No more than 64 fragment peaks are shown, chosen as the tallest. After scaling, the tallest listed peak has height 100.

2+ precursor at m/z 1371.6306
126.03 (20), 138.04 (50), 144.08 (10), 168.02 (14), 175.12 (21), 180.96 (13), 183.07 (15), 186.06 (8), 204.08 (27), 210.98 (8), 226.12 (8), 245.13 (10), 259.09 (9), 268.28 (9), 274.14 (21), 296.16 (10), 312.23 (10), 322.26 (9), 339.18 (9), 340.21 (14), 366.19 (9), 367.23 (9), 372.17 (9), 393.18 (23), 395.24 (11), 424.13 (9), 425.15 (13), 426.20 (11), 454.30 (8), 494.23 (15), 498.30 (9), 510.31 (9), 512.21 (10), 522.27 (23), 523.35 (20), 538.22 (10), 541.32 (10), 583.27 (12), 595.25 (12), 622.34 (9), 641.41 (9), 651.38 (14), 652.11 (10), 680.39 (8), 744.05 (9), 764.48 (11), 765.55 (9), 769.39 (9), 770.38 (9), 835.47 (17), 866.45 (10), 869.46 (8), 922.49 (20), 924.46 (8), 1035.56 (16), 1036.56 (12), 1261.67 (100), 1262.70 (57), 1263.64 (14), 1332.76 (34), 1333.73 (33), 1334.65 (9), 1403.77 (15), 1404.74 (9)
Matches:
  LS[Phospho]LESEGANEGATAAPELSALEEAFR	leaning
  LSLESEGANEGAT[Phospho]AAPELSALEEAFR	doubtful
  LSLES[Phospho]EGANEGATAAPELSALEEAFR	doubtful
The site of the modification is ambiguous.
Protein: Tubulin polymerization-promoting protein (Tppp, Q7TQD2)
Residues: 30-55
Fragment ions (top candidate):
126.03 20 unassigned
138.04 50 unassigned
144.08 10 unassigned
168.02 14 unassigned
175.12 21 y1
180.96 13 unassigned
183.07 15 b2-H3PO4
186.06 8 unassigned
204.08 27 unassigned
210.98 8 unassigned
226.12 8 unassigned
245.13 10 unassigned
259.09 9 unassigned
268.28 9 unassigned
274.14 21 unassigned
296.16 10 b3-H3PO4
312.23 10 unassigned
322.26 9 y2
339.18 9 unassigned
340.21 14 unassigned
366.19 9 a3
367.23 9 unassigned
372.17 9 unassigned
393.18 23 y3
395.24 11 unassigned
424.13 9 unassigned
425.15 13 unassigned
426.20 11 unassigned
454.30 8 unassigned
494.23 15 unassigned
498.30 9 unassigned
510.31 9 unassigned
512.21 10 b5-H3PO4
522.27 23 y4
523.35 20 unassigned
538.22 10 unassigned
541.32 10 unassigned
583.27 12 unassigned
595.25 12 unassigned
622.34 9 unassigned
641.41 9 b6-H3PO4
651.38 14 y5
652.11 10 unassigned
680.39 8 unassigned
744.05 9 unassigned
764.48 11 y6
765.55 9 unassigned
769.39 9 b8-H3PO4
770.38 9 unassigned
835.47 17 y7
866.45 10 unassigned
869.46 8 unassigned
922.49 20 y8
924.46 8 unassigned
1035.56 16 y9
1036.56 12 y9 13C
1261.67 100 y11
1262.70 57 y11 13C
1263.64 14 unassigned
1332.76 34 y12
1333.73 33 y12 13C
1334.65 9 unassigned
1403.77 15 y13
1404.74 9 y13 13C

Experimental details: The sample is from Mus musculus. Run on Orbitrap Fusion Lumos. Fragment masses are of low resolution, good to about 0.5 m/z.